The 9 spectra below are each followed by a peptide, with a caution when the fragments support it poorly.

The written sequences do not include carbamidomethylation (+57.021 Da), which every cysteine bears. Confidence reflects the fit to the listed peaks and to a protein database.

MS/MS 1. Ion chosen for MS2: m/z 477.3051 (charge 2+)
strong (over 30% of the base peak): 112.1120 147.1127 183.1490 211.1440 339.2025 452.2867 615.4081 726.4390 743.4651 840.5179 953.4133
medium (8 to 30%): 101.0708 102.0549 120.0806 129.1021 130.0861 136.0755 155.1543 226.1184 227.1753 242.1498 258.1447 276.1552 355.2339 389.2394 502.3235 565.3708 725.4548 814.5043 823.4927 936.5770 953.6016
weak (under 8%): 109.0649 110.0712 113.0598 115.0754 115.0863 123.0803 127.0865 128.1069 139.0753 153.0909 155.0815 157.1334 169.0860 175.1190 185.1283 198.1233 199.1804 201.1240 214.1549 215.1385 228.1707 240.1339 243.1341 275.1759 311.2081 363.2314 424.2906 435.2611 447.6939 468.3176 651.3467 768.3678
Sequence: LQIPIIEK, high
Modified residues: none
Calculated monoisotopic mass: 952.5957 Da
Ion assignments: 339.2025: int QIP, 452.2867: b4, 840.5179: y7, 147.1127: y1, 258.1447: y2-H2O, 276.1552: y2, 953.6016: parent, 502.3235: y4, 129.1021: y1-H2O, 389.2394: y3, 823.4927: y7-NH3, 130.0861: y1-NH3, 565.3708: b5, 101.0708: imm Q, 355.2339: b3, 102.0549: imm E, 242.1498: b2, 424.2906: a4, 435.2611: b4-NH3, 214.1549: a2

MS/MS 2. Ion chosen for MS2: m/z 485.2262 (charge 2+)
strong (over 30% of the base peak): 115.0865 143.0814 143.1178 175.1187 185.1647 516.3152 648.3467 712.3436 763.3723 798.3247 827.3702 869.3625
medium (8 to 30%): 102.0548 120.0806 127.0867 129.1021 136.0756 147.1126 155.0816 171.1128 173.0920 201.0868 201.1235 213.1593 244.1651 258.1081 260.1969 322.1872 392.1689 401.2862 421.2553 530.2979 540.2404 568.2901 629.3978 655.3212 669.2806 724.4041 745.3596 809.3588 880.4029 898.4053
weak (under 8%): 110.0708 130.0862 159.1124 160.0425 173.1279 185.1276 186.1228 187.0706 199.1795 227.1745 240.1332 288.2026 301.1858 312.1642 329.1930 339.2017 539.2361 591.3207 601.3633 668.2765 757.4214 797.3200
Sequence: AADGSM[+15.9949]VFR, high
Modified residues: oxidation on M6
Calculated monoisotopic mass: 968.4386 Da
Ion assignments: 115.0865: a2, 827.3702: y7, 763.3723: y7-CH4SO, 143.0814: b2, 712.3436: y6, 648.3467: y6-CH4SO, 175.1187: y1, 568.2901: y4, 655.3212: y5, 322.1872: y2, 421.2553: y3, 120.0806: imm F, 880.4029: y8-H2O, 898.4053: y8, 258.1081: b3, 809.3588: y7-H2O, 591.3207: y5-CH4SO, 187.0706: int AD

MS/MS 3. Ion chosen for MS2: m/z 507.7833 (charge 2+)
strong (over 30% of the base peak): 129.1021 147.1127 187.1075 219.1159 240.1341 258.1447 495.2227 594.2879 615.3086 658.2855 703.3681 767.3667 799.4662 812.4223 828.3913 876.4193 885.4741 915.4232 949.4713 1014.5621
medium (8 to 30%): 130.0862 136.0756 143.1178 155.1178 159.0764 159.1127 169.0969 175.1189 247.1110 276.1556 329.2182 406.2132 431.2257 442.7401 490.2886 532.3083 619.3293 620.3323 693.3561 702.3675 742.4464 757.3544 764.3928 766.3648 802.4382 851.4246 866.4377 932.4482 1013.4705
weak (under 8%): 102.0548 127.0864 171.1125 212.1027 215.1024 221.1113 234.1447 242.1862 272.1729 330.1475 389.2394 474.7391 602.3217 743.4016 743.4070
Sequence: SALKPVEDR, medium; or DVGPIAGEKK isolated at M+1, very low
More than one peptide fits the precursor and some of the fragments.
Ion assignments (top candidate): 615.3086: y5, 1014.5621: parent, 175.1189: y1, 159.0764: b2, 102.0548: imm E, 743.4070: y6

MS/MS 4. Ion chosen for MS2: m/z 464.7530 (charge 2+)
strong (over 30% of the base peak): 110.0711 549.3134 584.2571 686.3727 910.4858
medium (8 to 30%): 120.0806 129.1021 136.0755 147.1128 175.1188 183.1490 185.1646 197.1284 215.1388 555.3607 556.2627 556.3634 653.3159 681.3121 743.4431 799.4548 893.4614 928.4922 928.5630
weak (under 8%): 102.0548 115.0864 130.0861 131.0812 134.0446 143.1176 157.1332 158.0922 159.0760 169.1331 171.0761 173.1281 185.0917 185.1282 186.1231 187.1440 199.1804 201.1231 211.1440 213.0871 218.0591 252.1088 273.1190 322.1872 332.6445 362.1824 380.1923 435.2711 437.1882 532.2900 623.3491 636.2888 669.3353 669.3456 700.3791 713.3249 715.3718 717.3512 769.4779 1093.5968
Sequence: EIHNLFR, high
Modified residues: none
Calculated monoisotopic mass: 927.4926 Da
Ion assignments: 686.3727: y5, 549.3134: y4, 110.0711: imm H, 120.0806: imm F, 215.1388: a2, 175.1188: y1, 799.4548: y6, 435.2711: y3, 158.0922: y1-NH3, 102.0548: a1, 362.1824: b3-H2O, 532.2900: y4-NH3, 252.1088: int HN, 322.1872: y2, 380.1923: b3, 669.3456: y5-NH3

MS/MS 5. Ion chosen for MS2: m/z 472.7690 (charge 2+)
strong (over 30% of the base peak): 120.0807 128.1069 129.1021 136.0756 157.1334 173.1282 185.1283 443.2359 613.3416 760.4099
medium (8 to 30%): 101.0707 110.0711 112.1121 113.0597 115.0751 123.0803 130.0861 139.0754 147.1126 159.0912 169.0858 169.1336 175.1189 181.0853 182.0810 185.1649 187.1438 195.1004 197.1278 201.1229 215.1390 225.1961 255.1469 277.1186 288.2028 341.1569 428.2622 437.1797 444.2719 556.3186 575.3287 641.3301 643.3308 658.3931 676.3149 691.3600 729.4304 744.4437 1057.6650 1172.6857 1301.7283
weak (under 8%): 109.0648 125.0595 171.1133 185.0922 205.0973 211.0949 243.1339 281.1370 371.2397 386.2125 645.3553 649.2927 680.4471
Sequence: AIFGLGPNR, high
Modified residues: none
Calculated monoisotopic mass: 943.5240 Da
Ion assignments: 760.4099: y7, 157.1334: a2, 120.0807: imm F, 613.3416: y6, 443.2359: y4, 185.1283: b2, 175.1189: y1, 556.3186: y5, 386.2125: y3

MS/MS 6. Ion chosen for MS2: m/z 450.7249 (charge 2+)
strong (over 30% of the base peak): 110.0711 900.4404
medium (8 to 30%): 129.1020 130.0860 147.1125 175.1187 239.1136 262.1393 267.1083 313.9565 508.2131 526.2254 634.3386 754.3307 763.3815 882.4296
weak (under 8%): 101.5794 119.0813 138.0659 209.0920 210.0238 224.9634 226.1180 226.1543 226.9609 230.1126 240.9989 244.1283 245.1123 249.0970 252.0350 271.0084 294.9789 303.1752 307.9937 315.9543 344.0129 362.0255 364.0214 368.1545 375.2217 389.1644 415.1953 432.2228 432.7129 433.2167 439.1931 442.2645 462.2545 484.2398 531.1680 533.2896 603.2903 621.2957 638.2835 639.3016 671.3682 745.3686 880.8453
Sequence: HETASIDK, high
Modified residues: none
Calculated monoisotopic mass: 899.4349 Da
Ion assignments: 900.4404: parent, 110.0711: imm H, 267.1083: b2, 147.1125: y1, 262.1393: y2, 634.3386: y6, 129.1020: y1-H2O, 763.3815: y7, 130.0860: y1-NH3, 526.2254: b5, 508.2131: b5-H2O, 239.1136: a2, 754.3307: b7, 621.2957: b6-H2O, 639.3016: b6, 249.0970: b2-H2O, 244.1283: y2-H2O, 439.1931: b4, 245.1123: y2-NH3, 368.1545: b3, 462.2545: y4, 533.2896: y5, 745.3686: y7-H2O, 375.2217: y3, 389.1644: int ETAS

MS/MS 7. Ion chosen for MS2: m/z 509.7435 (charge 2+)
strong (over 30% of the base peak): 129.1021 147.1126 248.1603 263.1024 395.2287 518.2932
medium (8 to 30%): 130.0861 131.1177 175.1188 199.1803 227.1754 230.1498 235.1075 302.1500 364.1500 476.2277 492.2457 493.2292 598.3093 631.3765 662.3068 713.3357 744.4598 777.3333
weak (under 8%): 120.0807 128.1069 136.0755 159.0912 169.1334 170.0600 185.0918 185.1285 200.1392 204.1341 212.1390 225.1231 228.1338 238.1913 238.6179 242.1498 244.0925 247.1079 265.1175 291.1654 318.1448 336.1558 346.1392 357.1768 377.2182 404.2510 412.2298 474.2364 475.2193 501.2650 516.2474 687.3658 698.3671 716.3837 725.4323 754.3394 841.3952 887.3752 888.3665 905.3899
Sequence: IQDWPM[+15.9949]GR, fairly high
Modified residues: oxidation on M6
Calculated monoisotopic mass: 1017.4702 Da
Ion assignments: 777.3333: y6, 476.2277: y4, 713.3357: y6-CH4SO, 662.3068: y5, 175.1188: y1, 598.3093: y5-CH4SO, 242.1498: b2, 412.2298: y4-CH4SO, 357.1768: b3, 887.3752: y7-H2O, 225.1231: b2-NH3, 905.3899: y7, 841.3952: y7-CH4SO, 159.0912: imm W, 888.3665: y7-NH3, 238.6179: y4²⁺

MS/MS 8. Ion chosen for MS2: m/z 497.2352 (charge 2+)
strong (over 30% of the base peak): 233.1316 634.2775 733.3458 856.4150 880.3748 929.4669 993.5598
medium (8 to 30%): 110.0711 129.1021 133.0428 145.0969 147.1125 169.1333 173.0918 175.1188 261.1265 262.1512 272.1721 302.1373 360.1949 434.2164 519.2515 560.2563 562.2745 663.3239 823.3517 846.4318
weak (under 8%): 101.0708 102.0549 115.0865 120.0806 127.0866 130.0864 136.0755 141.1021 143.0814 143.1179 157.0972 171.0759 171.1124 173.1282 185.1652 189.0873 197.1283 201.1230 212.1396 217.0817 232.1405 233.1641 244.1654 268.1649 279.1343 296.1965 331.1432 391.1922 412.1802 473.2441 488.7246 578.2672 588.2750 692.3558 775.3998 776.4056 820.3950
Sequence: M[+15.9949]LVDQESR, high
Modified residues: oxidation on M1
Calculated monoisotopic mass: 992.4597 Da
Ion assignments: 733.3458: y6, 233.1316: a2, 634.2775: y5, 175.1188: y1, 519.2515: y4, 846.4318: y7, 360.1949: b3, 262.1512: y2, 261.1265: b2, 189.0873: int ES-CO, 197.1283: b2-CH4SO, 296.1965: b3-CH4SO, 101.0708: imm Q, 217.0817: int ES, 391.1922: y3, 102.0549: imm E, 488.7246: parent-NH3²⁺

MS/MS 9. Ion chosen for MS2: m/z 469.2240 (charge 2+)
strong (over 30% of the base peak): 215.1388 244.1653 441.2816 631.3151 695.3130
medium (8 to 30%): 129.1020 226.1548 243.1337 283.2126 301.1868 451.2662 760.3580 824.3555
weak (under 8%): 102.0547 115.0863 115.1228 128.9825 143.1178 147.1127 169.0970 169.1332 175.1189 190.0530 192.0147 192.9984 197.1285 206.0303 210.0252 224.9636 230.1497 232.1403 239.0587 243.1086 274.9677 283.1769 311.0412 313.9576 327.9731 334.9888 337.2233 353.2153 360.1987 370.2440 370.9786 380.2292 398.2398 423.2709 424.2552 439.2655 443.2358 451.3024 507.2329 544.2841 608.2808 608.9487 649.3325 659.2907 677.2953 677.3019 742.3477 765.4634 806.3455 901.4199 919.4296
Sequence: LESTM[+15.9949]QGR, high
Modified residues: oxidation on M5
Calculated monoisotopic mass: 936.4335 Da
Ion assignments: 695.3130: y6, 215.1388: a2, 631.3151: y6-CH4SO, 243.1337: b2, 824.3555: y7, 760.3580: y7-CH4SO, 608.2808: y5, 507.2329: y4, 360.1987: y3, 544.2841: y5-CH4SO, 102.0547: imm E, 806.3455: y7-H2O, 232.1403: y2, 175.1189: y1, 443.2358: y4-CH4SO, 677.3019: y6-H2O

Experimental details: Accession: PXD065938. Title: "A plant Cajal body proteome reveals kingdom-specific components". Organism(s): Nicotiana benthamiana. The protease here was trypsin. Note that fragments of known charge are reported as if singly charged.